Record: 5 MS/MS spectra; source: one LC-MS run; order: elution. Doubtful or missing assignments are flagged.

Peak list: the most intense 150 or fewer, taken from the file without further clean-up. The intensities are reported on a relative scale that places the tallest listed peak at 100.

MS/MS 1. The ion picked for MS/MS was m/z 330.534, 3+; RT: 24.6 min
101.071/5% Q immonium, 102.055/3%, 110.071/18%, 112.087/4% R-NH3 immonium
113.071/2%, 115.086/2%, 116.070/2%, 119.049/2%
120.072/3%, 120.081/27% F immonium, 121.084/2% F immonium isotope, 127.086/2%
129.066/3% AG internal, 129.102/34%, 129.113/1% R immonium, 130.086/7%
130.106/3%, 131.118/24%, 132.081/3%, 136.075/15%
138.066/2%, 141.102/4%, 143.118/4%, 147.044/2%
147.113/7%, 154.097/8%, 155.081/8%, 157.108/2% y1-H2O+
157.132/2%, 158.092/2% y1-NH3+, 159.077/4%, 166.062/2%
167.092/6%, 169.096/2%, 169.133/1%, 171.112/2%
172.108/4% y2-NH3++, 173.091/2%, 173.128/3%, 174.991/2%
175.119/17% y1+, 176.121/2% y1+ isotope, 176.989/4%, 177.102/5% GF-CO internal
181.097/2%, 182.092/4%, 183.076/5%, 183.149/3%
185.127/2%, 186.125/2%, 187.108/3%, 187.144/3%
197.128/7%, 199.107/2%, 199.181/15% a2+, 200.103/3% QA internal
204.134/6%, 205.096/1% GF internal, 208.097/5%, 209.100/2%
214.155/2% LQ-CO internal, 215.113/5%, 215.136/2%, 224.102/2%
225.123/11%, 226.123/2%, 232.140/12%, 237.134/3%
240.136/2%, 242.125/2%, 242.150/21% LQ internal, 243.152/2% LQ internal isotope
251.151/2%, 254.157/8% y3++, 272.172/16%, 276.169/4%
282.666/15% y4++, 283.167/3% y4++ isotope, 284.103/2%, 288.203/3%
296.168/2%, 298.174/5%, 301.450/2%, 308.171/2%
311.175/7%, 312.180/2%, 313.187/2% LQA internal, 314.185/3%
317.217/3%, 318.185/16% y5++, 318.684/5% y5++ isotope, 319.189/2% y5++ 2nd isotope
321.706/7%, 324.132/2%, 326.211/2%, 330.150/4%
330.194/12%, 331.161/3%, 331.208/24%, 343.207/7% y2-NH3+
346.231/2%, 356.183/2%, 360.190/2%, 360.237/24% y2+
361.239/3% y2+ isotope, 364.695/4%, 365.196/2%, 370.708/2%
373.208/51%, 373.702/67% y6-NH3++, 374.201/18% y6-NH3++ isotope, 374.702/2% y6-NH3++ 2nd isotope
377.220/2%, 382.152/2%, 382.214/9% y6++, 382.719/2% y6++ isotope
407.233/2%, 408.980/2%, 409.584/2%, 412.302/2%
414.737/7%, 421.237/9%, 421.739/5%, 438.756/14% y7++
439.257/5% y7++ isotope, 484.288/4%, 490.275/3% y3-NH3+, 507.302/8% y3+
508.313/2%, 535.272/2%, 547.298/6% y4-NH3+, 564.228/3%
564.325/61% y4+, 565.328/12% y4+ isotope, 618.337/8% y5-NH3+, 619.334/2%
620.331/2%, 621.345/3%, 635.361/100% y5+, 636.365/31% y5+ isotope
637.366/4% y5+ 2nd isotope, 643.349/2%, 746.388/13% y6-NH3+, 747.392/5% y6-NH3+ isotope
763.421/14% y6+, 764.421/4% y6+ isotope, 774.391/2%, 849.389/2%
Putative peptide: ILQAGFK(+57.02)R (0.75)

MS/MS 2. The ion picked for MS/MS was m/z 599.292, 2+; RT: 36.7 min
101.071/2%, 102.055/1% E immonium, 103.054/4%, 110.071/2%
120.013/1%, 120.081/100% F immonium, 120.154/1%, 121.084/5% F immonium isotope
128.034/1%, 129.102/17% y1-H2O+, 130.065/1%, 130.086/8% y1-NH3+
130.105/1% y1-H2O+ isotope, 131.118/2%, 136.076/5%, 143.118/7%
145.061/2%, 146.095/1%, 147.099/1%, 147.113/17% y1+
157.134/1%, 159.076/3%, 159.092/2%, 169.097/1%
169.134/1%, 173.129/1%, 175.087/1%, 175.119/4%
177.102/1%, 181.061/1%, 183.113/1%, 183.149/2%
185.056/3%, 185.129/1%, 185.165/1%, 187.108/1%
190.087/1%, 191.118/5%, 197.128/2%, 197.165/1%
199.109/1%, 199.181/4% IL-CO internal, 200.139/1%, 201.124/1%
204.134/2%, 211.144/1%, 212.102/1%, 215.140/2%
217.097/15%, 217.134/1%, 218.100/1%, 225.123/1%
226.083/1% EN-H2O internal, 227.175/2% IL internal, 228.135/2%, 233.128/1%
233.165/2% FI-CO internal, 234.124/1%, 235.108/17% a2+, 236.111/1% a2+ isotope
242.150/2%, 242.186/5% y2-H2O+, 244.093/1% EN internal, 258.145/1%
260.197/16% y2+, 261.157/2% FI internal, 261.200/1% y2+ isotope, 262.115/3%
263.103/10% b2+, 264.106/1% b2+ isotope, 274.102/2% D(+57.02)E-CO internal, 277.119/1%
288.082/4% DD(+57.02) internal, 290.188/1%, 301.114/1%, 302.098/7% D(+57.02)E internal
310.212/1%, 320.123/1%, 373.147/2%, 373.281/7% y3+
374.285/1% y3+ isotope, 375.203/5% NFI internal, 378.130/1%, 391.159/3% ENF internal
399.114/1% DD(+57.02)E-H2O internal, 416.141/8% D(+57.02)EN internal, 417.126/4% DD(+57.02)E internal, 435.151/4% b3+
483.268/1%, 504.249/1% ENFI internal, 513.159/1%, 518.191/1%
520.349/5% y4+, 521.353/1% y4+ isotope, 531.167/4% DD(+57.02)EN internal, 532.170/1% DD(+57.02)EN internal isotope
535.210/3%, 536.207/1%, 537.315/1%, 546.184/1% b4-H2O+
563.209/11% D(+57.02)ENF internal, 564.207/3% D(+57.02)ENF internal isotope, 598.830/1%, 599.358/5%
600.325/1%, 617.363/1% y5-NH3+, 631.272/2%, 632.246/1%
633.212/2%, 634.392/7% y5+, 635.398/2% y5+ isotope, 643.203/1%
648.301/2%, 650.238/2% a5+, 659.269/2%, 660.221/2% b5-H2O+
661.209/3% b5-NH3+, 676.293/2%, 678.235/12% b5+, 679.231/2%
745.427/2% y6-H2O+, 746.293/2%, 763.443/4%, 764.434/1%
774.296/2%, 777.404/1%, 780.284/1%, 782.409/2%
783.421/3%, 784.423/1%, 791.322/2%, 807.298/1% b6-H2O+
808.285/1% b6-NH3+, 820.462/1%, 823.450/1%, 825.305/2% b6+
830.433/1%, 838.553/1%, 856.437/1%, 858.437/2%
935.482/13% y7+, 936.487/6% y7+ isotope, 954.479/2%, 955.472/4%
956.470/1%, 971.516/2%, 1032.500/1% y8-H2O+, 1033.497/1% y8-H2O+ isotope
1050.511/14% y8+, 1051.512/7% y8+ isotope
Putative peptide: FDD(+57.02)ENFILK (0.70)

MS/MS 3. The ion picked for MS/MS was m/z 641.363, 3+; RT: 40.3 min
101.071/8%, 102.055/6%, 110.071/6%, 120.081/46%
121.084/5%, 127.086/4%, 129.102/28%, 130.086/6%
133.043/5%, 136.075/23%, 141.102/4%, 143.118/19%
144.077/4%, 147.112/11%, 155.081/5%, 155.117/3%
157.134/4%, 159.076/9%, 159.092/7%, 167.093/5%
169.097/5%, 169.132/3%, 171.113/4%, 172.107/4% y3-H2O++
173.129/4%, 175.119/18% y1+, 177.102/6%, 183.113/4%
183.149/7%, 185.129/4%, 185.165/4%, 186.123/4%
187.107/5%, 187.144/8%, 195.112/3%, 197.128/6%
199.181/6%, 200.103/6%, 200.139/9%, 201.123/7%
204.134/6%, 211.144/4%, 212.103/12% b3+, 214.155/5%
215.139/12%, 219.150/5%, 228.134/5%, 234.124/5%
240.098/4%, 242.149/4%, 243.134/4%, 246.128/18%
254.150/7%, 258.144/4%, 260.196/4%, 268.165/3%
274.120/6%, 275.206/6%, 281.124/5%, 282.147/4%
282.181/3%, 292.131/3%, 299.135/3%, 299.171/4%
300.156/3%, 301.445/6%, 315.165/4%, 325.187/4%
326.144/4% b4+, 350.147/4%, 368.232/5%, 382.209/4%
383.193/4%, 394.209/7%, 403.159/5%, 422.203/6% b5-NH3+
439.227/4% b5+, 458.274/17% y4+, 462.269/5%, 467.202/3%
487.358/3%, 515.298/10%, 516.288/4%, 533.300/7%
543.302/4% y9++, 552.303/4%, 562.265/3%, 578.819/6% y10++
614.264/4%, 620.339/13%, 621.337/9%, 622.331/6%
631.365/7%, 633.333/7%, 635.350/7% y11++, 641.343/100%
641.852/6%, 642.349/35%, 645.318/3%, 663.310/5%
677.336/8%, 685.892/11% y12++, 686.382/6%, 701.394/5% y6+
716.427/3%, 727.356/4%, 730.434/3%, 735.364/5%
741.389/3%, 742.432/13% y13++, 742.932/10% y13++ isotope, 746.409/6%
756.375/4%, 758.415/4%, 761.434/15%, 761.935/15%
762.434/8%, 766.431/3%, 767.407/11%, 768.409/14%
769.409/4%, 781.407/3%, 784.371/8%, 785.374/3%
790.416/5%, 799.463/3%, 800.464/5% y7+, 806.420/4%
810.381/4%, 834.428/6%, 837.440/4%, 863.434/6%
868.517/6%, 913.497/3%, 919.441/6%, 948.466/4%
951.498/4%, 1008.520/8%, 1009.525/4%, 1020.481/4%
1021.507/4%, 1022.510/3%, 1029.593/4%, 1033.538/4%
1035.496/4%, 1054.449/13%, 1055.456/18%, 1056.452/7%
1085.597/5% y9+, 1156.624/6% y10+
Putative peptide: GGPNIITLAD(+57.02)IVKDPVSR (0.65); alternatively GGPNIITLADIVKD(+57.02)PVSR (0.05)
The peaks do not settle the modification site.

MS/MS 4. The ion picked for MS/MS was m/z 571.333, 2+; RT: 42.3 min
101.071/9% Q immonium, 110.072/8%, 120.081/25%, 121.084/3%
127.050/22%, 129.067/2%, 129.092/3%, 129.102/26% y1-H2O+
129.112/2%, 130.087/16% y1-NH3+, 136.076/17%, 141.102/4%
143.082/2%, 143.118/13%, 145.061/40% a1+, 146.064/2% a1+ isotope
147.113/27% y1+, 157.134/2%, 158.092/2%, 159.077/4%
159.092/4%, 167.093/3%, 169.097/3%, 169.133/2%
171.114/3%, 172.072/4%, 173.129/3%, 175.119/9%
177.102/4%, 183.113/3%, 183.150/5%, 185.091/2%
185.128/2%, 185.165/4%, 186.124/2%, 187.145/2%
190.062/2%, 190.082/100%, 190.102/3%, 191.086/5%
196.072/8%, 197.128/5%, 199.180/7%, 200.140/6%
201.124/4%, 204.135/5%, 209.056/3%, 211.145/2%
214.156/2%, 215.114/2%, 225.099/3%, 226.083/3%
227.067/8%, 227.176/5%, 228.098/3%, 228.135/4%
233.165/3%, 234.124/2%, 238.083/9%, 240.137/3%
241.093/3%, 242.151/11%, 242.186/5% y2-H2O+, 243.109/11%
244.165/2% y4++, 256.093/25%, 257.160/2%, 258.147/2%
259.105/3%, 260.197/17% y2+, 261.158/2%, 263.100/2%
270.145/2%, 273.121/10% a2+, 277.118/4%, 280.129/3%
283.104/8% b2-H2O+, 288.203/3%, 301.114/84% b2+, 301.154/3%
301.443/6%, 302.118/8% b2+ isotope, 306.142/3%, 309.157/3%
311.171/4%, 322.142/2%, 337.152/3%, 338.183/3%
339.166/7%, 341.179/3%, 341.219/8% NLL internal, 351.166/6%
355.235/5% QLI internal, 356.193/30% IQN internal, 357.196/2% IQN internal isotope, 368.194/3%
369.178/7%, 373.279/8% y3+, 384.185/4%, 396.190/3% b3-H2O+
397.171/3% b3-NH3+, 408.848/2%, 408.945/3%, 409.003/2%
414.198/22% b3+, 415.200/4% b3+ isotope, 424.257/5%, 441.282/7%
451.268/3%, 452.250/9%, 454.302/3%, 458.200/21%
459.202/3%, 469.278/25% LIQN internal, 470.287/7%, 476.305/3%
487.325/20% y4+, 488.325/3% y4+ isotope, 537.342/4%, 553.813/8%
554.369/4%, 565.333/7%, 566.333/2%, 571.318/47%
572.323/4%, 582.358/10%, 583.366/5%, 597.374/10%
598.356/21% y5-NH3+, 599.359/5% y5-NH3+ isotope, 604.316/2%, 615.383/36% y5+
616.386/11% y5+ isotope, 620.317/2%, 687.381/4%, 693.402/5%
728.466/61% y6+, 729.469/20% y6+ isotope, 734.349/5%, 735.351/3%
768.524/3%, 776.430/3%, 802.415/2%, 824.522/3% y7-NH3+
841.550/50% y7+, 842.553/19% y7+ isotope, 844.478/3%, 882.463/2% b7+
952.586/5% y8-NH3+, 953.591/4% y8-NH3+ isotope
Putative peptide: D(+57.02)QLIQNLLK (0.40); alternatively (+57.02)-DQLIQNLLK (0.35)
The peaks do not settle the modification site.

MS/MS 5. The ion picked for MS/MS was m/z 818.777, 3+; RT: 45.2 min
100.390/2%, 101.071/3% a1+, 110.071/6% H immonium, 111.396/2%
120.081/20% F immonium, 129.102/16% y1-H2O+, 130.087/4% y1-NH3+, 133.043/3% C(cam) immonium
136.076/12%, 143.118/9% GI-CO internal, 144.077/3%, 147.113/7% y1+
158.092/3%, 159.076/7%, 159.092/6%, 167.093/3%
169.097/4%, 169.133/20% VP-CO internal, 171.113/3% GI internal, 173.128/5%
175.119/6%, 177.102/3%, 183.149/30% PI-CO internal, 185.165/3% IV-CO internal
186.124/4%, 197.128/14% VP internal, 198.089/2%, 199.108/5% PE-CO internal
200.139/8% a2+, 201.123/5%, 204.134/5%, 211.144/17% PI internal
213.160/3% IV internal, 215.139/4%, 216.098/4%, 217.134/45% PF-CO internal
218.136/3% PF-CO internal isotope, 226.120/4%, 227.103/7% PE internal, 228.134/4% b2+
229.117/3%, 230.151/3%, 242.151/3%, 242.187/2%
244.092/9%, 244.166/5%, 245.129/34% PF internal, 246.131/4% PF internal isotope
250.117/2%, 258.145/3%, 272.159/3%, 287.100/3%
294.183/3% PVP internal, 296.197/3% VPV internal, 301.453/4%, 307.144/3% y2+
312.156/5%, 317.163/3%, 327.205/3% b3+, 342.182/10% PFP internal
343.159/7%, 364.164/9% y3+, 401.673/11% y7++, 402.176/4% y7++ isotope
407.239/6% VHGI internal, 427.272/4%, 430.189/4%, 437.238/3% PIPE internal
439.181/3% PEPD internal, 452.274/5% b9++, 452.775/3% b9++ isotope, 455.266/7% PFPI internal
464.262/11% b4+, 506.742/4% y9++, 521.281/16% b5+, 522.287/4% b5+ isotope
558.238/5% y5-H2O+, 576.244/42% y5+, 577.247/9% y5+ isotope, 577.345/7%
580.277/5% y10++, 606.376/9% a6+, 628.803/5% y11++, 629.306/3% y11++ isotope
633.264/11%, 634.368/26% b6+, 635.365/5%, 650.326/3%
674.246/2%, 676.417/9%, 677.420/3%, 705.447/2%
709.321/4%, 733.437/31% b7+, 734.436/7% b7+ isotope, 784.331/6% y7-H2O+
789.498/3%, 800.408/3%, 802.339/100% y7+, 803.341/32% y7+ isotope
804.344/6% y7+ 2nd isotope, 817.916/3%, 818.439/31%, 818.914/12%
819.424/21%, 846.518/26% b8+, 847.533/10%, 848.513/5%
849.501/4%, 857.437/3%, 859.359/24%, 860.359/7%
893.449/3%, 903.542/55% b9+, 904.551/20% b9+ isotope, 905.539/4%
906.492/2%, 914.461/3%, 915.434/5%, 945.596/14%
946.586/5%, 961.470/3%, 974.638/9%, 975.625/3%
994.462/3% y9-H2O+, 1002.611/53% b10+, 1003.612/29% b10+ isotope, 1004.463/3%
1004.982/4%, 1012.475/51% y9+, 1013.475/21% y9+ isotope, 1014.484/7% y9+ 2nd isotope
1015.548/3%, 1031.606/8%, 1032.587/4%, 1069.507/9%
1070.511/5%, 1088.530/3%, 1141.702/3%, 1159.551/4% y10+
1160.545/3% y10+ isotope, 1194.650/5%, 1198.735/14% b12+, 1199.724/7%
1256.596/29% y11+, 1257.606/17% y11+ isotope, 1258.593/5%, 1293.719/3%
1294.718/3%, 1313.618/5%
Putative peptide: (+57.02)-AVVHGIVLGVPVPFPIPEPDGC(+57.02)K (0.55)

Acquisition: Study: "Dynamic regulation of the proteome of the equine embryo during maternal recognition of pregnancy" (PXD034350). The sample is from Equus caballus. Experimental condition: material: embryo (conceptus). Protein cleavage by trypsin. Run on Q Exactive HF, fragmented with HCD.